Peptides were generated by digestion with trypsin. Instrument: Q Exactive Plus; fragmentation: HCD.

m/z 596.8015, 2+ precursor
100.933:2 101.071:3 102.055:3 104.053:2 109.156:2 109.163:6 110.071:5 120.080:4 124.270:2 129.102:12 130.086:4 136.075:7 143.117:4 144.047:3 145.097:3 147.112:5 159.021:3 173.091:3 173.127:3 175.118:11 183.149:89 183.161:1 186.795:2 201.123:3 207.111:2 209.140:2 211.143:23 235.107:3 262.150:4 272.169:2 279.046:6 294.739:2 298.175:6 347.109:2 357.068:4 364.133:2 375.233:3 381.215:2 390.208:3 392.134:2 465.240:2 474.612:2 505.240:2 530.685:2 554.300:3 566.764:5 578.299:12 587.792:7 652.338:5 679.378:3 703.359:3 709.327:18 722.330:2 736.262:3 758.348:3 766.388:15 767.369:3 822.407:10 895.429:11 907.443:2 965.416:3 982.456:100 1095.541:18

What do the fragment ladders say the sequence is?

The precursor's neutral mass is 1191.588 Da, given m/z 596.8015 and charge 2+.

The y-ion series, read from the C-terminus, with a start of 19.018 (water plus a proton):
y1 175.118: +156.100 = R
y2 262.150: +87.032 = S
y3 375.233: +113.083 = L/I
y5 652.338: +277.105 = a gap, perhaps N + Y
y6 766.388: +114.050 = N
y7 895.429: +129.041 = E
y8 982.456: +87.027 = S
y9 1095.541: +113.085 = L/I
Gap from the last y ion to MH+: 97.05 = P

b-ion series, N-terminus onward, starting at 1.007 (a proton):
b2 211.143: +210.136 = a gap, perhaps L/I + P
b3 298.175: +87.032 = S

Reading, N- to C-terminus: PLSEN[gap 277.105]LSR (unresolved stretches are given as masses). Mass does not tell L from I, so L stands for either.

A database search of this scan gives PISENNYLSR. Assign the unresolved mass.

NY weighs 277.106, for the gap of 277.105.
Peptide mass: 1191.588 Da (calculated).

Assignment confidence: 99%
Peaks accounted for: 175.118 y(1), 262.150 y(2), 375.233 y(3), 652.338 y(5), 766.388 y(6), 895.429 y(7), 982.456 y(8), 1095.541 y(9), 211.143 b(2), 298.175 b(3), 183.149 a(2), 587.792 parent-H2O++, 173.127 internal-IS-CO, 201.123 internal-IS, 505.240 internal-NNYL, 102.055 imm(E), 136.075 imm(Y)